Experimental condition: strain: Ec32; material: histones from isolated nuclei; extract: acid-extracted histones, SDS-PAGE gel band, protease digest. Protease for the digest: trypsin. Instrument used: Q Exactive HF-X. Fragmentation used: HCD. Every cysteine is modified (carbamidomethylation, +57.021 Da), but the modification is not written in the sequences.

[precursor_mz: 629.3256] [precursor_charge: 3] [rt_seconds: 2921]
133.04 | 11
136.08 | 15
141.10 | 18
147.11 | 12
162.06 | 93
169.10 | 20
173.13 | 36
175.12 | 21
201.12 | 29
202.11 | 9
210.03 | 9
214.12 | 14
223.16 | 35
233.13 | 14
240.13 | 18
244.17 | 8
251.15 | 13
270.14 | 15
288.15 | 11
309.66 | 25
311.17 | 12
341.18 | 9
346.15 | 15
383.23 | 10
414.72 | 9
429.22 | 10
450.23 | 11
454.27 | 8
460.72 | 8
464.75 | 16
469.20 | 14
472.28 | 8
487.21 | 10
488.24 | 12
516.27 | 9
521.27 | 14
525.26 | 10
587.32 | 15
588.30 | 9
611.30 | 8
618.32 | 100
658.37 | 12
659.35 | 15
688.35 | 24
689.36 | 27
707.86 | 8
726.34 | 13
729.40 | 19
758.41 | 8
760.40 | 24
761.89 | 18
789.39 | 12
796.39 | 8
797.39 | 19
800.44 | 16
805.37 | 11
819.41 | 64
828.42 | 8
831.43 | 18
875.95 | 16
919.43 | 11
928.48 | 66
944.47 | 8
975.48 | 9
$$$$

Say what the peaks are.
y1 at 175.12, y4 at 450.23, y5 at 521.27, y6 at 618.32, y6^2+ at 309.66, y7 at 689.36, y8 at 760.40, y9 at 831.43, y10 at 928.48, y10^2+ at 464.75, b2 at 201.12, b3 at 288.15, b5 at 472.28, b3-18 at 270.14, b4-18 at 383.23, b5-18 at 454.27, a2 at 173.13, internal-AAA at 214.12, internal-APA at 240.13, internal-APAA at 311.17, internal-PSSGSA at 487.21

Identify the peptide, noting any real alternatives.
SLSLAPSSGSAPAAAPASTSR
Est. probability: 0.99

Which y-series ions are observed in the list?
y1, y4, y5, y6, y7, y8, y9 and y10.

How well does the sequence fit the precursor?
That is an error of +0.5 ppm, since the calculated m/z is 629.3253.

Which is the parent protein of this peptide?
Eukaryotic elongation factor-1 B beta (EEF1Bbeta, D8LPS7), residues 69 to 89.

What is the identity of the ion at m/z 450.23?
Ion y4 is the peak at m/z 450.23: the last 4 residues (STSR), charge 1+.